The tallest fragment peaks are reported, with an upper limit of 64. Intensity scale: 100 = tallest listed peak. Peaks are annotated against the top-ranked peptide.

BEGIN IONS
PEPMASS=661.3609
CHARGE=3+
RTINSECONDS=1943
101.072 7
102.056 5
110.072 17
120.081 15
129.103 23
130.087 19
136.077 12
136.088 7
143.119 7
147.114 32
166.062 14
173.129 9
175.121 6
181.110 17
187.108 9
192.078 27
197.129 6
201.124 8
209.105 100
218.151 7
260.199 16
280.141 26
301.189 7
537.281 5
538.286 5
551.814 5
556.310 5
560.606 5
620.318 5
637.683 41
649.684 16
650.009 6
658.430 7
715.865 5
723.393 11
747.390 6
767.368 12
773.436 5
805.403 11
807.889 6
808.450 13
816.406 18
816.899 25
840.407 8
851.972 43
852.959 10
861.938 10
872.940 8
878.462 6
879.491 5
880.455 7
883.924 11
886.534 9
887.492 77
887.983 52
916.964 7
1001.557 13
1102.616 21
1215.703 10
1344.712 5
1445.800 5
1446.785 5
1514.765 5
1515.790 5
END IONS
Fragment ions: {"E immonium": 102.056, "H immonium": 110.072, "y(1)-H2O": 129.103, "y(1)-NH3": 130.087, "y(1)": 147.114, "a(2)": 181.110, "b(2)": 209.105, "y(2)": 260.199, "b(3)": 280.141, "b(6)": 537.281, "y(9)^2+": 551.814, "b(7)-H2O": 620.318, "y(17)^3+": 637.683, "y(5)": 658.430, "y(12)^2+": 723.393, "b(8)": 767.368, "b(15)^2+": 805.403, "y(14)^2+": 808.450, "y(15)^2+": 851.972, "b(16)^2+": 861.938, "b(9)": 880.455, "y(7)": 886.534, "y(16)^2+": 887.492, "y(8)": 1001.557, "y(9)": 1102.616, "y(10)": 1215.703, "y(12)": 1445.800}
Matches:
  AHASGITELTDLDREILK, probability 99%
Formula: C85H144N24O30; Matched intensity: 60%; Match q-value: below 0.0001; From protein: siroheme decarboxylase (C3Y92_15140, A0A4P6HMR0); Order taken from the database: G5-I6, T7-E8, L12-D13, R14-E15

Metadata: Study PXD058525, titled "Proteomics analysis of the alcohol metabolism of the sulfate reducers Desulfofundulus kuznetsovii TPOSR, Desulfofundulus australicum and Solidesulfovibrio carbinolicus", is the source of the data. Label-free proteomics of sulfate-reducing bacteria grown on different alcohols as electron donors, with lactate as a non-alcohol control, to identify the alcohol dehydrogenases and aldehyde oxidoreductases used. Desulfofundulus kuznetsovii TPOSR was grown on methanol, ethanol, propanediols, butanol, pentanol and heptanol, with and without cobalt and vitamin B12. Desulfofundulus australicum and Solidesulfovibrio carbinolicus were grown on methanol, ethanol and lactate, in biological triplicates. Conditions of this sample: material: cells; genotype: wild type; treatment: electron donor: methanol; dose: 20 mM; medium: sulfate basal medium with cobalt and vitamin B12; time: mid-exponential phase. Proteolysis: trypsin. These are HCD spectra acquired on Orbitrap Exploris 480.